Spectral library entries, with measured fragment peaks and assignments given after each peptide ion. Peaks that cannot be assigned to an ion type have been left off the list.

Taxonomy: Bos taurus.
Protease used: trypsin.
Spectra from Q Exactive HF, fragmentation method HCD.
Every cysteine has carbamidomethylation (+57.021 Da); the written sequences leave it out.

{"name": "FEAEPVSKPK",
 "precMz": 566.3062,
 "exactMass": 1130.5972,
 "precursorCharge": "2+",
 "m_z": [147.113, 244.166, 249.123, 277.118, 315.203, 348.157, 412.256, 655.413, 784.459, 855.490],
 "abundance": [41, 19, 93, 100, 45, 45, 30, 85, 16, 56],
 "label": ["y_1", "y_2", "a_2", "b_2", "VSK internal", "b_3", "PVSK internal", "y_6", "y_7", "y_8"]}
Confidence in the match: 98%

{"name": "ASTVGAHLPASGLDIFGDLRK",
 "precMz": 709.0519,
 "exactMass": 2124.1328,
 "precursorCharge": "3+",
 "m_z": [143.118, 147.113, 159.077, 171.113, 173.128, 201.123, 223.156, 229.118, 242.114, 251.150, 266.125, 286.141, 341.181, 368.210, 373.173, 379.208, 416.298, 531.325, 541.261, 588.347, 624.308, 694.876, 735.415, 737.394, 848.500, 883.986, 905.483, 963.522, 992.508, 1049.542, 1277.647, 1388.748, 1390.734],
 "abundance": [7, 11, 7, 7, 12, 18, 7, 6, 27, 10, 14, 10, 11, 11, 9, 16, 58, 9, 10, 61, 13, 12, 100, 41, 24, 7, 14, 37, 8, 24, 32, 26, 7],
 "label": ["GL-28 internal", "y_1", "b_2", "GL internal", "TV-28 internal", "TV internal", "HL-28 internal", "LD internal", "b_3-18", "HL internal", "GAH internal", "GLD internal", "b_4-18", "y_6^2+", "SGLD internal", "GAHL internal", "y_3", "y_4", "PASGLD internal", "y_5", "b_7", "y_13^2+", "y_6", "b_8", "y_7", "y_17^2+", "b_10", "y_8", "b_11", "b_12", "b_14", "y_13", "b_15"]}
Confidence in the match: 99%

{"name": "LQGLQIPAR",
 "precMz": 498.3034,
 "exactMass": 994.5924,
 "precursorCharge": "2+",
 "m_z": [158.091, 175.119, 225.123, 242.150, 299.170, 343.210, 584.349, 754.463],
 "abundance": [13, 100, 11, 23, 13, 18, 14, 53],
 "label": ["y_1-17", "y_1", "b_2-17", "b_2", "b_3", "y_3", "y_5", "y_7"]}
Confidence in the match: 95%

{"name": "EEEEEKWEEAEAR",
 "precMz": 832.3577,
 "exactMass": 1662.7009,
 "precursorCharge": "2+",
 "m_z": [175.119, 231.097, 241.081, 246.156, 259.092, 370.124, 375.196, 388.135, 446.236, 499.168, 517.179, 575.279, 646.215, 694.322, 704.321, 823.352, 890.404, 942.374, 960.390, 1018.484, 1147.537, 1276.589, 1418.573],
 "abundance": [18, 17, 50, 74, 53, 38, 16, 29, 23, 17, 14, 27, 12, 10, 49, 48, 100, 9, 9, 41, 34, 7, 8],
 "label": ["y_1", "a_2", "b_2-18", "y_2", "b_2", "b_3-18", "y_3", "b_3", "y_4", "b_4-18", "b_4", "y_5", "b_5", "y_11-18^2+", "y_6", "precursor-18^2+", "y_7", "b_7-18", "b_7", "y_8", "y_9", "y_10", "b_11"]}
Confidence in the match: 99%